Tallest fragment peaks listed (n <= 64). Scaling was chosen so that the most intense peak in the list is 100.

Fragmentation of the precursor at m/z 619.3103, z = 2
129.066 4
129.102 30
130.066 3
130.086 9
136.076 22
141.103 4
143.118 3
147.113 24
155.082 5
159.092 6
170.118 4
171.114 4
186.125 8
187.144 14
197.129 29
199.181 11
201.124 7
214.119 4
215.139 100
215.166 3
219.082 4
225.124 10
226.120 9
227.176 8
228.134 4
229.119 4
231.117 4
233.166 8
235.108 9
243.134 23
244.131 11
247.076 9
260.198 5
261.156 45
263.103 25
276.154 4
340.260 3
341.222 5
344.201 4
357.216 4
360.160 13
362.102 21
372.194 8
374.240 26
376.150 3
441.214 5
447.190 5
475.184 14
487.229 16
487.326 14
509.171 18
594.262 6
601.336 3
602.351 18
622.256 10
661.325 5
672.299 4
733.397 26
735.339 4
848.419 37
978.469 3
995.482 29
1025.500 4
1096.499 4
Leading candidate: ELFDMDIINK - near certain, 99%
Mods: none | Calculated monoisotopic mass: 1236.6060 Da | Explained intensity: 72% | Backbone bonds with an ion: 8 of 9 | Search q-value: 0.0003 | Residues the ladder does not order: E1-L2
Peak identities: 129.102 y1-H2O+ | 130.086 y1-NH3+ | 147.113 y1+ | 199.181 internal II-CO | 201.124 internal DI-CO | 215.139 a2+ | 219.082 internal DM-CO | 225.124 b2-H2O+ | 227.176 internal II | 228.134 internal IN | 229.119 internal DI | 235.108 internal FD-CO | 243.134 b2+ | 244.131 y2-NH3+ | 247.076 internal DM | 261.156 y2+ | 263.103 internal FD | 341.222 internal IIN | 357.216 y3-NH3+ | 360.160 internal MDI | 362.102 internal DMD | 372.194 b3-H2O+ | 374.240 y3+ | 475.184 internal DMDI | 487.326 y4+ | 509.171 internal FDMD | 602.351 y5+ | 733.397 y6+ | 848.419 y7+ | 978.469 y8-NH3+ | 995.482 y8+

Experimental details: Sample conditions: organism: Plasmodium falciparum; strain: NF54; extract: streptavidin pull-down of biotinylated proteins; method: nanoLC-MS/MS Orbitrap Exploris 480 DDA positive mode. Protease for the digest: trypsin. The data were collected using HCD fragmentation.